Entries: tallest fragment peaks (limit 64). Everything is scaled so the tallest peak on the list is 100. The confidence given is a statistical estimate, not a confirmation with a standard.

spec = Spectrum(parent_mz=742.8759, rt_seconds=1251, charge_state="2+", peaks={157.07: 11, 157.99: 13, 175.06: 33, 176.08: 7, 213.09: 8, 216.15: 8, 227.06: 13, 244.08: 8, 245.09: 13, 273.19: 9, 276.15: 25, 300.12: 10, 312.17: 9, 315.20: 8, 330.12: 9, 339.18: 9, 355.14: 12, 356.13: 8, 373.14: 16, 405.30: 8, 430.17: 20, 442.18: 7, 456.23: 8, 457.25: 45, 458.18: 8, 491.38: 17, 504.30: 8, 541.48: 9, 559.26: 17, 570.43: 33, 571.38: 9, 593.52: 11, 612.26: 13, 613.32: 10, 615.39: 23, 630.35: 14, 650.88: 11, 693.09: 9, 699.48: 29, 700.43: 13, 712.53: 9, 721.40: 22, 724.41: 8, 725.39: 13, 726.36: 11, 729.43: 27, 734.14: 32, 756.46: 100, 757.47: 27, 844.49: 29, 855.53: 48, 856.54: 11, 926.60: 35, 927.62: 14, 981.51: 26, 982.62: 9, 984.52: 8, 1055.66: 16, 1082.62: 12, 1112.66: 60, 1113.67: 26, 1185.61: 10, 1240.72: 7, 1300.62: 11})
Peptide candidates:
1. (carb)-GGSQGEAVGELPRGK [medium]
Measured neutral mass: 1483.737 Da
Annotation: [(157.99, "b2"), (227.06, "b3-18"), (245.09, "b3"), (355.14, "b4-18"), (373.14, "b4"), (430.17, "b5"), (457.25, "y4"), (458.18, "y4 isotope"), (559.26, "b6"), (570.43, "y5"), (571.38, "y5 isotope"), (612.26, "b7-18"), (630.35, "b7"), (693.09, "y14(2+)"), (699.48, "y6"), (700.43, "y6 isotope"), (729.43, "b8"), (734.14, "precursor-18(2+)"), (756.46, "y7"), (757.47, "y7 isotope"), (855.53, "y8"), (856.54, "y8 isotope"), (926.60, "y9"), (927.62, "y9 isotope"), (1055.66, "y10"), (1112.66, "y11"), (1113.67, "y11 isotope"), (1240.72, "y12")]

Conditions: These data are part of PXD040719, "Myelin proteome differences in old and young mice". The sample material stems from Mus musculus. Sample details: strain: C57BL/6J; material: sciatic nerve myelin fraction (pooled nerves); extract: myelin isolated by sucrose gradient ultracentrifugation. The proteins underwent trypsin digestion. MS/MS on Orbitrap Fusion Lumos, fragmentation by HCD. Expect fragment mass errors of up to 0.5 m/z.